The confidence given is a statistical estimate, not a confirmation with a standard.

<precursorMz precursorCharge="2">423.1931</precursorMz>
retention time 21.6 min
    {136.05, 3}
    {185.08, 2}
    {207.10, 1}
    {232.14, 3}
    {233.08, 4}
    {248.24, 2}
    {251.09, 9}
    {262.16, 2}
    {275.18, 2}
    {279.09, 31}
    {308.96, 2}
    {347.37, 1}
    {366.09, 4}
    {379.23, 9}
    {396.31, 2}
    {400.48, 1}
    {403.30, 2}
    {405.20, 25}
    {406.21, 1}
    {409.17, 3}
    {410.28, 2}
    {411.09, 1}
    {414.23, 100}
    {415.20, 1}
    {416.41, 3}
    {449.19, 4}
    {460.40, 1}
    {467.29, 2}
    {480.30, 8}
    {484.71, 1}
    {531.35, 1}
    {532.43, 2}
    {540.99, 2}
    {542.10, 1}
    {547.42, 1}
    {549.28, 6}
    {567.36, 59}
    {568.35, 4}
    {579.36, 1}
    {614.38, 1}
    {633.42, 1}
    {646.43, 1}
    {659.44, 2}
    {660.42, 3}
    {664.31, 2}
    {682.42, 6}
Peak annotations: 232.14 -> y2 +GR | 379.23 -> y3 +F | 480.30 -> y4 +T | 567.36 -> y5 +S | 682.42 -> y6 +D | 279.09 -> b2 +YD | 366.09 -> b3 +S | 467.29 -> b4 +T | 549.28 -> y5-H2O | 275.18 -> y5-H2O²⁺ | 664.31 -> y6-H2O | 449.19 -> b4-H2O | 251.09 -> a2 | 414.23 -> parent-H2O²⁺ | 568.35 -> y5 isotope
Proposed peptides:
- YDSTFGR, 99%
Modifications: none; Precursor mass error: +0.1 ppm; Intensity explained: 77%; Cleavages seen: 5 of 6; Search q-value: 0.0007; Observed mass: 844.372 Da

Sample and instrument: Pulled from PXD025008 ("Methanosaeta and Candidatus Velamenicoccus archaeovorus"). Conditions of this sample: run type: fraction series; organism: Methanosaeta and Candidatus Velamenicoccus archaeovorus (enrichment culture); material: cells; medium: methanogenic medium with limonene as carbon source; fraction: gel slice 10. The proteins were cleaved with trypsin. Measured on LTQ Orbitrap Velos (CID). MS2 resolution: low (0.5 m/z tolerance).